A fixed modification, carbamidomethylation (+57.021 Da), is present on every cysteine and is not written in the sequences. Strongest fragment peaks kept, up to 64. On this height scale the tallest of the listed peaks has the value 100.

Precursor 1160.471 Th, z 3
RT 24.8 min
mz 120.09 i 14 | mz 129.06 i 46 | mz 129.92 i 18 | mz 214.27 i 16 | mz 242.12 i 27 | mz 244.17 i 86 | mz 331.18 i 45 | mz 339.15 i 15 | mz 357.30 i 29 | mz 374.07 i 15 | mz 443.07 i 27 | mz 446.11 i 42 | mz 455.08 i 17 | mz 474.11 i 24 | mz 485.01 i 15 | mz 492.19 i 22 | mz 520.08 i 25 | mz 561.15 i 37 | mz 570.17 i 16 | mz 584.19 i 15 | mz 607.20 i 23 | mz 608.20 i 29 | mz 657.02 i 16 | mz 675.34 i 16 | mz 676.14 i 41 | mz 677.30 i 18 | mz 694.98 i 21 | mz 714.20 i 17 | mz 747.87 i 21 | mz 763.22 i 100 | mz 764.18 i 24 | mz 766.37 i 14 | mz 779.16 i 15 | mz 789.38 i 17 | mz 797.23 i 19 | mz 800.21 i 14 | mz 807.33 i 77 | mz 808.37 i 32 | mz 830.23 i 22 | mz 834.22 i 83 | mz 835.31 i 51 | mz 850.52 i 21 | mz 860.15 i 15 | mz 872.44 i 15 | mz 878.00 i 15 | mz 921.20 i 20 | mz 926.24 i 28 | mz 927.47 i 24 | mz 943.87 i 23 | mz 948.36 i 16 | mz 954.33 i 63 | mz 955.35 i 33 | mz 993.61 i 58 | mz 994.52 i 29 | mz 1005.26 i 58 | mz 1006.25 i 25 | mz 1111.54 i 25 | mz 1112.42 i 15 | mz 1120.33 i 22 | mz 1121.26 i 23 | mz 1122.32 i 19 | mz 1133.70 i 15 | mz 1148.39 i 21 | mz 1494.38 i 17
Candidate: KIDYSSLFSDEEEDGGNVGSDDDGNASDDDSPK (secure, 99%)
PTMs: none; Elemental formula: C140H207N37O67; Calculated monoisotopic mass: 3478.3928 Da; Share of listed intensity explained: 67%; Taxon: Drosophila melanogaster; Measured neutral mass: 3478.391 Da
Explained peaks:
imm. F: 120.09
y1-H2O: 129.06
b2: 242.12
y2: 244.17
y3: 331.18
b3-H2O: 339.15
y4: 446.11
a4: 492.19
b4: 520.08
y5: 561.15
b5: 607.20
y6: 676.14
y6+i: 677.30
y15²⁺: 747.87
y7: 763.22
y7+i: 764.18
b7-H2O: 789.38
y16²⁺: 797.23
b7: 807.33
b7+i: 808.37
b14²⁺: 830.23
y8: 834.22
y8+i: 835.31
b16-H2O²⁺: 878.00
b17²⁺: 943.87
y9: 948.36
b8: 954.33
b8+i: 955.35
b18²⁺: 993.61
y10: 1005.26
y10+i: 1006.25
y11: 1120.33
y15: 1494.38

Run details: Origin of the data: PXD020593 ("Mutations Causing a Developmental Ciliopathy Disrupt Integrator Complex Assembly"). The study's record names Drosophila melanogaster and Homo sapiens. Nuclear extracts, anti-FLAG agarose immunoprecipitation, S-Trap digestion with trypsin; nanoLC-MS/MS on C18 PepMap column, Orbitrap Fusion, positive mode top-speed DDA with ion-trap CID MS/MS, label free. The protein sample was treated with trypsin for digestion. The experiment used Orbitrap Fusion as its mass spectrometer. Fragment m/z values are accurate only to about 0.5.